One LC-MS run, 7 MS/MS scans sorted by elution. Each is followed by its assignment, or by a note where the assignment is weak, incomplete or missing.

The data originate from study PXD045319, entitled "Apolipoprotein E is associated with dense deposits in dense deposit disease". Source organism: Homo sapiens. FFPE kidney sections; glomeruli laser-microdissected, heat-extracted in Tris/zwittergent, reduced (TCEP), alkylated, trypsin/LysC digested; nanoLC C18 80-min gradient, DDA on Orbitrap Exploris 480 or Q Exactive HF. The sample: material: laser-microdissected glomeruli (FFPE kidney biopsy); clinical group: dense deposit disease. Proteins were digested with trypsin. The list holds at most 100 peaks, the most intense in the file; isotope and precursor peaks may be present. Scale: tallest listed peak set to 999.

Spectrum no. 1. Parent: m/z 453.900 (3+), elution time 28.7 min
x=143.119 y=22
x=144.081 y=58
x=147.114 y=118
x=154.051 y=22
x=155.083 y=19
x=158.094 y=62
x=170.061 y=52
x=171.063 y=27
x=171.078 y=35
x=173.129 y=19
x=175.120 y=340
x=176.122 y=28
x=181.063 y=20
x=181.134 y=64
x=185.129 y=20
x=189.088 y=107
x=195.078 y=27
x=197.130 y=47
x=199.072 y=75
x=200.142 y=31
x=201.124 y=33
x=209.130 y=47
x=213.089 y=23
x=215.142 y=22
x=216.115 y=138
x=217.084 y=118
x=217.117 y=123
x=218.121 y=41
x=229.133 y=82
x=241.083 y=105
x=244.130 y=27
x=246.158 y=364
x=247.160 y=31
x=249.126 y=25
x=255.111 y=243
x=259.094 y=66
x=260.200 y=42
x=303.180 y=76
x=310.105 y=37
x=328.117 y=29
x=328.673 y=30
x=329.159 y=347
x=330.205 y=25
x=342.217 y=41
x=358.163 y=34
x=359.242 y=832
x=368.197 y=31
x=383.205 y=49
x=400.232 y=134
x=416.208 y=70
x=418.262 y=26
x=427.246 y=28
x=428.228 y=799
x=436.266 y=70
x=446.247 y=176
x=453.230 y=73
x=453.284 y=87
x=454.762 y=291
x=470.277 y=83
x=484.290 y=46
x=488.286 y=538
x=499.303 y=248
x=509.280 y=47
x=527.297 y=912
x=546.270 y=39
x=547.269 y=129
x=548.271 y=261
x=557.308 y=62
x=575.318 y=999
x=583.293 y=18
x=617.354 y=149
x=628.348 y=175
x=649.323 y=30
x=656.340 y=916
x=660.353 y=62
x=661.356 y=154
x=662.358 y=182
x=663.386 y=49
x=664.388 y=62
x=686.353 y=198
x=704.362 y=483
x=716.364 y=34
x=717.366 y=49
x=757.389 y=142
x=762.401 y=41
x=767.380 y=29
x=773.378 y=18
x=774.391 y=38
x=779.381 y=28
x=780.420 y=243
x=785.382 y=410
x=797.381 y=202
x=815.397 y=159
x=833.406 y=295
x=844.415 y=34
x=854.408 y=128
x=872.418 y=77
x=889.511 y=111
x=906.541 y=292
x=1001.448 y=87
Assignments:
| m/z | ion |
|---|---|
| 175.120 | y1 +R |
| 246.158 | y2 +A |
| 359.242 | y3 +L |
| 488.286 | y4 +E |
| 575.318 | y5 +S |
| 704.362 | y6 +E |
| 833.406 | y7 +E |
| 329.159 | b2 +[Carbamidomethyl]-DR |
| 428.228 | b3 +V |
| 527.297 | b4 +V |
| 656.340 | b5 +E |
| 328.673 | b5^2 |
| 785.382 | b6 +E |
| 872.418 | b7 +S |
| 158.094 | y1-17 |
| 229.133 | y2-17 |
| 342.217 | y3-17 |
| 470.277 | y4-18 |
| 557.308 | y5-18 |
| 686.353 | y6-18 |
| 815.397 | y7-18 |
| 767.380 | b6-18 |
| 854.408 | b7-18 |
| 400.232 | a3 |
| 499.303 | a4 |
| 628.348 | a5 |
| 757.389 | a6 |
| 844.415 | a7 |
| 185.129 | int LA |
| 189.088 | int ES-28 |
| 199.072 | int ES-18 |
| 217.084 | int ES |
| 241.083 | int EE-18 |
| 259.094 | int EE |
| 358.163 | int VEE |
| 484.290 | int RVVE |
| 176.122 | y1 13C |
| 247.160 | y2 13C |
Best match: [Carbamidomethyl]-DRVVEESELAR 70%

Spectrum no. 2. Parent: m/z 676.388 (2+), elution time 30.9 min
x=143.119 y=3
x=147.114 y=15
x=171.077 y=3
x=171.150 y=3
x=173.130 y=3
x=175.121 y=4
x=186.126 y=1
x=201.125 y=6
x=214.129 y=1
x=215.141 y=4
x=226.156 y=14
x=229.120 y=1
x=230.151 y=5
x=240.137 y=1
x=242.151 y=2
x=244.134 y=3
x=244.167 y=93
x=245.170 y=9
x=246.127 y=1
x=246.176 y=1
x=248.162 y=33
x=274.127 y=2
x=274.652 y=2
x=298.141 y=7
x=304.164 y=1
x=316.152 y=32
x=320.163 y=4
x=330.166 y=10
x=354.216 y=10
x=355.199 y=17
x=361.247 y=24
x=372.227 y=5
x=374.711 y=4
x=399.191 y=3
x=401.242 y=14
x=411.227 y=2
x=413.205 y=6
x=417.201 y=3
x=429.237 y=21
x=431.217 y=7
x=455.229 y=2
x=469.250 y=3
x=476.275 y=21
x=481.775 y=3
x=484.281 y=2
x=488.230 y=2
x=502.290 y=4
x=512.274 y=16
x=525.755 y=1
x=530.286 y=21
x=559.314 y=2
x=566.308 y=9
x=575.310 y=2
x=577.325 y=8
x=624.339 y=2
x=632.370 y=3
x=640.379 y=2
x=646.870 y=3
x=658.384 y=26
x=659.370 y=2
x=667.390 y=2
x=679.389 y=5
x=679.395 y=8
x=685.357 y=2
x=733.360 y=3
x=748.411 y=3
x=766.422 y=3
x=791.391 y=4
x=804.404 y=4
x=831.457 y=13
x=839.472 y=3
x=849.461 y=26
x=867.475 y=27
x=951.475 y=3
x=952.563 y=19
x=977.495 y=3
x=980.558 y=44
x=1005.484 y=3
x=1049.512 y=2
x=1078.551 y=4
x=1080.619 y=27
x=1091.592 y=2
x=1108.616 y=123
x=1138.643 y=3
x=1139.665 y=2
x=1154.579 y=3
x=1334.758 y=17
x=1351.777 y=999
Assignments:
| m/z | ion |
|---|---|
| 147.114 | y1 +K |
| 244.167 | y2 +P |
| 372.227 | y3 +Q |
| 1138.643 | y11 |
| 214.129 | b1 +[Carbamidomethyl]-R |
| 469.250 | b4 +PAS |
| 566.308 | b5 +P |
| 679.395 | b6 +I |
| 766.422 | b7 +S |
| 867.475 | b8 +T |
| 980.558 | b9 +I |
| 1108.616 | b10 +Q |
| 226.156 | y2-18 |
| 354.216 | y3-18 |
| 355.199 | y3-17 |
| 748.411 | b7-18 |
| 374.711 | b7-18^2 |
| 849.461 | b8-18 |
| 481.775 | b9-18^2 |
| 1091.592 | b10-17 |
| 839.472 | a8 |
| 952.563 | a9 |
| 1080.619 | a10 |
| 667.390 | parent-18^2 |
| 1351.777 | parent |
| 245.170 | y2 13C |
Best match: [Carbamidomethyl]-RPASPISTIQPK 30%

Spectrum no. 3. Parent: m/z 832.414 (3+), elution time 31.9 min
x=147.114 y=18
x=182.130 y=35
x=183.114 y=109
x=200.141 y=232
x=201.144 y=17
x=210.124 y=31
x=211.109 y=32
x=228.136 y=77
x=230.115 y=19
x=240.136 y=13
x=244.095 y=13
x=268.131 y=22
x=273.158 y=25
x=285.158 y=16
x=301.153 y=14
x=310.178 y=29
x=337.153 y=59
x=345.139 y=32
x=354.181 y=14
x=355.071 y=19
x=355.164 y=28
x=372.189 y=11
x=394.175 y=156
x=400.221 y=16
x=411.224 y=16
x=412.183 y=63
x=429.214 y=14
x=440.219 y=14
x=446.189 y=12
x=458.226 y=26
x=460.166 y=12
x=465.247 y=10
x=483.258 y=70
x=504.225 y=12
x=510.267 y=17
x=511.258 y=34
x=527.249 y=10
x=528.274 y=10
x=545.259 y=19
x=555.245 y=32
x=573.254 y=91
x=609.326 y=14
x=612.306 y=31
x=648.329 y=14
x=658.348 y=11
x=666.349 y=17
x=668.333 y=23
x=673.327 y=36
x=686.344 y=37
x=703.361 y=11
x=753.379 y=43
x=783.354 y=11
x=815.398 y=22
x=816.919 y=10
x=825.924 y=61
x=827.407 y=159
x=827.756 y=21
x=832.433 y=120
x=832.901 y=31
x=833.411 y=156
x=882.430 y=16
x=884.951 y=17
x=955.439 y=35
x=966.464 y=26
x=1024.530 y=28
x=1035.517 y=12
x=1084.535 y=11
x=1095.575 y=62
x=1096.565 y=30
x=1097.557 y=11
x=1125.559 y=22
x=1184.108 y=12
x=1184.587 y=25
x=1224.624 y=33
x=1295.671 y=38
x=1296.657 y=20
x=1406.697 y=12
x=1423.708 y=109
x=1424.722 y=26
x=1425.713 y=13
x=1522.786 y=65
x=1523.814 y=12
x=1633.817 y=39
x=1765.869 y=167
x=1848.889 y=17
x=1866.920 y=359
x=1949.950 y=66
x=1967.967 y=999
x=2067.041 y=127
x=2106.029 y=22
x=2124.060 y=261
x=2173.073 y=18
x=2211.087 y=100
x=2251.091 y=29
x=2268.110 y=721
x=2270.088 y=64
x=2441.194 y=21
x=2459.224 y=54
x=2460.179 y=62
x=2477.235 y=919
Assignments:
| m/z | ion |
|---|---|
| 147.114 | y1 +K |
| 310.178 | y2 +Y |
| 411.224 | y3 +T |
| 609.326 | y5 +PT |
| 666.349 | y6 +G |
| 753.379 | y7 +S |
| 882.430 | y8 +E |
| 1024.530 | y9 +K[Methyl] |
| 1095.575 | y10 +A |
| 1224.624 | y11 +E |
| 1295.671 | y12 +A |
| 648.329 | y12^2 |
| 1423.708 | y13 +Q |
| 1522.786 | y14 +V |
| 825.924 | y15^2 +Q |
| 1765.869 | y16 +D |
| 1866.920 | y17 +T |
| 1967.967 | y18 +T |
| 2067.041 | y19 +V |
| 2124.060 | y20 +G |
| 2211.087 | y21 +S |
| 2268.110 | y22 +G |
| 1184.108 | y23^2 +V |
| 228.136 | b2 +QV |
| 285.158 | b3 +G |
| 372.189 | b4 +S |
| 429.214 | b5 +G |
| 528.274 | b6 +V |
| 1406.697 | y13-17 |
| 703.361 | y13-18^2 |
| 1633.817 | y15-17 |
| 816.919 | y15-18^2 |
| 1848.889 | y17-18 |
| 1949.950 | y18-18 |
| 2106.029 | y20-18 |
| 2251.091 | y22-17 |
| 1125.559 | y22-18^2 |
| 210.124 | b2-18 |
| 211.109 | b2-17 |
| 268.131 | b3-17 |
| 354.181 | b4-18 |
| 355.164 | b4-17 |
| 412.183 | b5-17 |
| 510.267 | b6-18 |
| 511.258 | b6-17 |
| 612.306 | b7-17 |
| 955.439 | b10-18 |
| 1084.535 | b22-18^2 |
| 200.141 | a2 |
| 244.095 | int DQ |
| 301.153 | int VGSG |
| 345.139 | int TDQ |
| 446.189 | int TTDQ |
| 201.144 | a2 13C |
| 1424.722 | y13 13C |
Best match: QVGSGVTTDQVQAEAK[Methyl]ESGPTTYK 90%
Mods: methylation on K16
Monoisotopic mass: 2494.2187 Da
Order not shown by the fragments: P20-T21

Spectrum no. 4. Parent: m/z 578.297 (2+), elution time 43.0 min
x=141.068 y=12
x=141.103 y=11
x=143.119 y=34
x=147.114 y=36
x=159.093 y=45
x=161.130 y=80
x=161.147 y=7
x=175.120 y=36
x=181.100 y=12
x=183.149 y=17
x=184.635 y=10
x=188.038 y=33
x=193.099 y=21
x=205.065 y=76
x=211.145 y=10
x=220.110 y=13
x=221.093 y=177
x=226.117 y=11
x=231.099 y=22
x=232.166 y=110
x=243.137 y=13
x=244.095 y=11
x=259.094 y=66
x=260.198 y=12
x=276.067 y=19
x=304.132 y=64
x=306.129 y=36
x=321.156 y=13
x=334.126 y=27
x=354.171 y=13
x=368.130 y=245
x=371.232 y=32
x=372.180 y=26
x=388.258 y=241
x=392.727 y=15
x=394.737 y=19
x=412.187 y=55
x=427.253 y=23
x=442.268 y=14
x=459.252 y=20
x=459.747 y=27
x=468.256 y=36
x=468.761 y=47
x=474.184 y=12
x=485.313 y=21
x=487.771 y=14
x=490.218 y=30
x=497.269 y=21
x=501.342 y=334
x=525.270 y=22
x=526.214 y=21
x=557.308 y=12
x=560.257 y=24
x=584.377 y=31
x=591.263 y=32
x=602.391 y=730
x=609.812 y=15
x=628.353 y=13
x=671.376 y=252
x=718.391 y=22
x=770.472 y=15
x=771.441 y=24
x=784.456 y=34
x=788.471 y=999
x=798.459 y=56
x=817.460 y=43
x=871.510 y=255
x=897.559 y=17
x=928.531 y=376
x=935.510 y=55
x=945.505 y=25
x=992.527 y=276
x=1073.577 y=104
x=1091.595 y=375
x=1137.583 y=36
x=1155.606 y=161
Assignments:
| m/z | ion |
|---|---|
| 147.114 | y1 +K |
| 388.258 | y3 +K[Acetyl]A |
| 501.342 | y4 +I |
| 602.391 | y5 +T |
| 788.471 | y6 +W |
| 394.737 | y6^2 |
| 935.510 | y7 +M[Oxidation] |
| 468.256 | y7^2 |
| 992.527 | y8 +G |
| 221.093 | b2 +YG |
| 368.130 | b3 +M[Oxidation] |
| 371.232 | y3-17 |
| 584.377 | y5-18 |
| 771.441 | y6-17 |
| 871.510 | y7-64 |
| 459.252 | y7-18^2 |
| 459.747 | y7-17^2 |
| 928.531 | y8-64 |
| 304.132 | b3-64 |
| 591.263 | b5-64 |
| 193.099 | a2 |
| 205.065 | int GM[Oxidation] |
| 306.129 | int M[Oxidation]W-28 |
| 334.126 | int M[Oxidation]W |
| 143.119 | immonium K(ac) |
| 159.093 | immonium W |
Best match: YGM[Oxidation]WTIK[Acetyl]AK 65%; or YGM[Oxidation]WTIKAK[Acetyl] 25%
These differ only in where the modification sits.
Protein's organism: Homo sapiens

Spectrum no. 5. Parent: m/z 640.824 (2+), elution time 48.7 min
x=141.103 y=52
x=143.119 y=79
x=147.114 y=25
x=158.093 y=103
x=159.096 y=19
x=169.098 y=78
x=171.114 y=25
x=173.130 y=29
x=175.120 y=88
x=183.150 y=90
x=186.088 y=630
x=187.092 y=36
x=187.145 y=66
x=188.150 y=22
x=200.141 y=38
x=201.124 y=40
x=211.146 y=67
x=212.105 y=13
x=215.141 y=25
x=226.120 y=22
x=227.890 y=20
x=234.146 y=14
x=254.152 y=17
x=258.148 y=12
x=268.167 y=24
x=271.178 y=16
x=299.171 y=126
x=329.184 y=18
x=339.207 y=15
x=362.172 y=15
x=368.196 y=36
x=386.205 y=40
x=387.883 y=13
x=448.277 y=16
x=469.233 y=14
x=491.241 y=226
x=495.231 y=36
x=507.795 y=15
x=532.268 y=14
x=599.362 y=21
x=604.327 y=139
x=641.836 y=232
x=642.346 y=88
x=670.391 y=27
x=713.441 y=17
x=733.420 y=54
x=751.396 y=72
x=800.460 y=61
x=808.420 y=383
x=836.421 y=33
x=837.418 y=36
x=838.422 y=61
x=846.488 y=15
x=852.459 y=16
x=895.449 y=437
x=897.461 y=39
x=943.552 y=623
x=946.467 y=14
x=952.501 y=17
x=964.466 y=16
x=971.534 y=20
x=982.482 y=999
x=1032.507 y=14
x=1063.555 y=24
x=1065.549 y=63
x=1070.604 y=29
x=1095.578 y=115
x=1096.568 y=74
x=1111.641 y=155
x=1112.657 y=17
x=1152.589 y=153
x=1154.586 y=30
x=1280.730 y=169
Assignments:
| m/z | ion |
|---|---|
| 175.120 | y1 +R |
| 491.241 | y4 +GC[Carbamidomethyl]V |
| 604.327 | y5 +I |
| 751.396 | y6 +F |
| 808.420 | y7 +G |
| 895.449 | y8 +S |
| 982.482 | y9 +S |
| 1152.589 | y11 +GL |
| 186.088 | b2 +[Carbamidomethyl]-AG |
| 299.171 | b3 +L |
| 386.205 | b4 +S |
| 964.466 | y9-18 |
| 368.196 | b4-18 |
| 158.093 | a2 |
| 271.178 | a3 |
| 143.119 | int GL-28 |
| 171.114 | int GL |
| 173.130 | int LS-28 |
| 201.124 | int LS |
| 258.148 | int GLS |
| 159.096 | a2 13C |
| 187.092 | b2 13C |
Best match: [Carbamidomethyl]-AGLSSGFIGC[Carbamidomethyl]VR 85%
Mods: carbamidomethylation on the N-terminus and carbamidomethylation on C10
Monoisotopic mass: 1279.6343 Da
Protein's organism: Homo sapiens
Order not shown by the fragments: G9-V11

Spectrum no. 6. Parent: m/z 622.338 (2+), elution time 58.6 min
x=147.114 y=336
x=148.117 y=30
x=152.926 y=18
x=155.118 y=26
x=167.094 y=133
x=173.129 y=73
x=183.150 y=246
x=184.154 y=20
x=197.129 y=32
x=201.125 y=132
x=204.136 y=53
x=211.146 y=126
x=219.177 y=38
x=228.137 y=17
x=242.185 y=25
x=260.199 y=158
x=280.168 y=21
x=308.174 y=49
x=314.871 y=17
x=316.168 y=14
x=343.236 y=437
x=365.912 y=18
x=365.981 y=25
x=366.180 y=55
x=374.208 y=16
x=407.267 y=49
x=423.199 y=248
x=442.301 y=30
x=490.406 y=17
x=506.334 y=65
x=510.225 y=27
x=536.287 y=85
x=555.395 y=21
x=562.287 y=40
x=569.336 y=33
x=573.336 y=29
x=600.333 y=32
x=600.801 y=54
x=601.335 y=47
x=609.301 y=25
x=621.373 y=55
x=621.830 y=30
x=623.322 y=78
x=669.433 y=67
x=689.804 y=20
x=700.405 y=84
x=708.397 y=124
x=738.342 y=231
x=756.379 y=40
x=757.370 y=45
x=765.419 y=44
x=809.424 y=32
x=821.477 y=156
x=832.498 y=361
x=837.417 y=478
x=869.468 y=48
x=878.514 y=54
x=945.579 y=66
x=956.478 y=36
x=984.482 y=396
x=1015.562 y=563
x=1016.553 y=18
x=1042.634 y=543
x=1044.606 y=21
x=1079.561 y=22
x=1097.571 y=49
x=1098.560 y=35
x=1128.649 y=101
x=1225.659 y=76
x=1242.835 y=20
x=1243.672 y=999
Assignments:
| m/z | ion |
|---|---|
| 147.114 | y1 +K |
| 260.199 | y2 +L |
| 407.267 | y3 +F |
| 506.334 | y4 +V |
| 708.397 | y6 +SD |
| 821.477 | y7 +L |
| 1015.562 | y8 +H[Carbamidomethyl] |
| 1128.649 | y9 +L |
| 423.199 | b3 +DLH[Carbamidomethyl] |
| 536.287 | b4 +L |
| 738.342 | b6 +SD |
| 837.417 | b7 +V |
| 984.482 | b8 +F |
| 1097.571 | b9 +L |
| 242.185 | y2-18 |
| 1079.561 | b9-18 |
| 201.125 | a2 |
| 809.424 | a7 |
| 1243.672 | parent |
| 308.174 | int LH[Carbamidomethyl] |
| 148.117 | y1 13C |
Best match: DLH[Carbamidomethyl]LSDVFLK 75%

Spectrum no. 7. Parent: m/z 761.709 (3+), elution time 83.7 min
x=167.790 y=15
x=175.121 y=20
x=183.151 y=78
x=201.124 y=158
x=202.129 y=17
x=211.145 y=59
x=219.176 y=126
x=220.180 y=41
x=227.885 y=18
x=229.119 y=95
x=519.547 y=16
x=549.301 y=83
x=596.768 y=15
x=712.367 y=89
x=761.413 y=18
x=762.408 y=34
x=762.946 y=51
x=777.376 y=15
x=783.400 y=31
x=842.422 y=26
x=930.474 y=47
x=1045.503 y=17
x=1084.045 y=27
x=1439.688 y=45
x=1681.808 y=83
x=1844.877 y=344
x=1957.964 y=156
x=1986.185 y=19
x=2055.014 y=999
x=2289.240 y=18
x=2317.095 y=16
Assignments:
| m/z | ion |
|---|---|
| 175.121 | y1 +R |
| 549.301 | y5 |
| 712.367 | y6 +Y |
| 783.400 | y7 +A |
| 930.474 | y8 +F |
| 1439.688 | y13 |
| 1681.808 | y15 +EL |
| 1844.877 | y16 +Y |
| 1957.964 | y17 +L |
| 2055.014 | y18 +P |
| 229.119 | b2 +VE |
| 201.124 | a2 |
| 183.151 | int PL-28 |
| 211.145 | int PL |
| 202.129 | a2 13C |
Best match: VEPLYELVTATDFAYSSTVR, carrying a sodium ion in place of a proton (+21.982 Da) at an undetermined site 90%
Protein's organism: Homo sapiens